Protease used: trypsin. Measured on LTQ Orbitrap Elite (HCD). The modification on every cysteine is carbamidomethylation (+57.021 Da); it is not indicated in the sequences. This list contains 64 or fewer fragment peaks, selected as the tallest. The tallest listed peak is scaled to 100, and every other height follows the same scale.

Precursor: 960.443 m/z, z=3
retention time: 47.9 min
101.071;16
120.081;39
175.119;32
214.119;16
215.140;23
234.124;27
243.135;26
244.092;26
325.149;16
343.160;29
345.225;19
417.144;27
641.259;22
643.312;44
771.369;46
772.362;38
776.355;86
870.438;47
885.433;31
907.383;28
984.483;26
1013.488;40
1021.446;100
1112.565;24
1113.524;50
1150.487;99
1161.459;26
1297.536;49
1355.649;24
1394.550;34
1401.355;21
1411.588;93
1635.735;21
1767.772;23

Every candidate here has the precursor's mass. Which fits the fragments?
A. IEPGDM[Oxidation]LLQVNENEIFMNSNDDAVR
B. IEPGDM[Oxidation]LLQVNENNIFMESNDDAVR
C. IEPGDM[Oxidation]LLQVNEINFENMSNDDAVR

C
b and y ions matched in the spectrum: 11 for A, 10 for B and 15 for C.

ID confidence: high
Fragment annotation: 175.119 [y1] | 345.225 [y3] | 776.355 [y7] | 907.383 [y8] | 1021.446 [y9] | 1150.487 [y10] | 1297.536 [y11] | 1411.588 [y12] | 1767.772 [y15] | 243.135 [b2] | 772.362 [b7] | 885.433 [b8] | 1013.488 [b9] | 1112.565 [b10] | 1355.649 [b12] | 1394.550 [y12-NH3] | 1635.735 [y14-H2O] | 641.259 [b6-H2O] | 215.140 [a2] | 214.119 [int VN] | 244.092 [int NE] | 325.149 [int VNE-H2O] | 343.160 [int VNE] | 417.144 [int PGDM[Oxidation]] | 643.312 [int PGDM[Oxidation]LL] | 101.071 [Imm-Q] | 120.081 [Imm-F]